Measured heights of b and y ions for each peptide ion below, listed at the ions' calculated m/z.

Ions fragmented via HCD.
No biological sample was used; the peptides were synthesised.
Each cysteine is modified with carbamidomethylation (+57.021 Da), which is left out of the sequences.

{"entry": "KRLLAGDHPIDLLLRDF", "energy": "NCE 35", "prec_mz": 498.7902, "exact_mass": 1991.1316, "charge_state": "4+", "mzs": [166.086,256.189,275.653,281.113,285.203,291.708,297.843,330.194,332.195,377.732,398.287,406.231,437.214,446.262,494.788,511.371,550.298,608.844,619.848,663.382,665.385,705.872,721.928,741.391,754.457,776.466,891.516,1004.578,1101.653], "intensities": [40,20,20,20,10,10,20,10,40,20,10,190,200,490,70,10,999,699,10,280,270,20,20,40,80,90,230,30,30], "ion": ["y1","b4²⁺","y4²⁺","y2","b2","b5²⁺","b8³⁺","b9³⁺","y5²⁺","b7²⁺","b3","b11³⁺","y3","b8²⁺","b9²⁺","b4","y4","b11²⁺","y10²⁺","y5","b12²⁺","y12²⁺","b13²⁺","y13²⁺","b7","y6","b8","y8","b10"]}

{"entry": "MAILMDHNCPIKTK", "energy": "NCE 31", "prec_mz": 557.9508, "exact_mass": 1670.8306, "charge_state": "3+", "mzs": [147.113,203.085,248.160,316.169,376.255,429.253,499.266,556.779,586.392,622.300,678.842,735.384,746.423,763.370,770.902,860.466,997.525,1112.552,1243.592], "intensities": [100,669,270,210,150,30,290,170,160,569,999,959,80,10,849,110,80,110,60], "ion": ["y1","b2","y2","b3","y3","b4","y8²⁺","y9²⁺","y5","y10²⁺","y11²⁺","y12²⁺","y6","b13²⁺","y13²⁺","y7","y8","y9","y10"]}

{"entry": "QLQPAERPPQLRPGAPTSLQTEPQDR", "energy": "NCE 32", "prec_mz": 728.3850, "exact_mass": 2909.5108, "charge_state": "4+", "mzs": [175.119,242.150,258.132,370.208,515.257,644.300,745.348,748.733,791.747,815.426,847.777,873.406,890.463,928.158,963.021,1019.563,1044.545], "intensities": [92,105,39,66,263,39,145,39,26,39,999,66,315,39,26,13,53], "ion": ["y1","b2","y4²⁺","b3","y4","y5","y6","y20³⁺","y21³⁺","y22³⁺","y23³⁺","y7","y24³⁺","y25³⁺","b18²⁺","b19²⁺","y19²⁺"]}

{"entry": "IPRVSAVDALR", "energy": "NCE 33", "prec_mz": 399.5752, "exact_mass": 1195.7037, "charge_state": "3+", "mzs": [175.119,277.176,288.203,359.240,367.245,474.267,493.791,542.317,553.346,573.336,624.383,644.373,731.405,830.473,909.515], "intensities": [250,10,60,320,20,410,40,999,60,60,220,20,40,60,20], "ion": ["y1","b5²⁺","y2","y3","b3","y4","y9²⁺","y10²⁺","b5","y5","b6","y6","y7","y8","b9"]}

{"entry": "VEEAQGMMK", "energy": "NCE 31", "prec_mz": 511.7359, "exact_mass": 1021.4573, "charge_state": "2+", "mzs": [147.113,229.118,278.153,333.159,358.161,409.194,429.198,466.215,557.257,594.274,665.311,794.354,923.396], "intensities": [140,669,160,10,60,60,20,350,20,150,420,999,490], "ion": ["y1","b2","y2","y6²⁺","b3","y3","b4","y4","b5","y5","y6","y7","y8"]}

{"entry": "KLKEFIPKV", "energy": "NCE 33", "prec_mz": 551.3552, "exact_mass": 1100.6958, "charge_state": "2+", "mzs": [118.086,242.186,246.181,343.234,370.281,428.768,430.766,456.318,487.308,492.816,499.324,603.386,646.392,759.476,856.529,860.524,973.608], "intensities": [39,130,246,895,91,52,52,65,26,78,65,78,130,999,78,221,104], "ion": ["y1","b2","y2","y3","b3","b7²⁺","y7²⁺","y4","y8²⁺","b8²⁺","b4","y5","b5","b6","b7","y7","y8"]}

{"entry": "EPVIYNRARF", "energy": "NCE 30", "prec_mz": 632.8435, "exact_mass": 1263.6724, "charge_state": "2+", "mzs": [166.086,227.103,326.171,439.255,470.262,550.304,568.322,826.432,939.516], "intensities": [20,20,30,10,20,250,999,30,10], "ion": ["y1","b2","b3","b4","y7²⁺","b9²⁺","y9²⁺","y6","y7"]}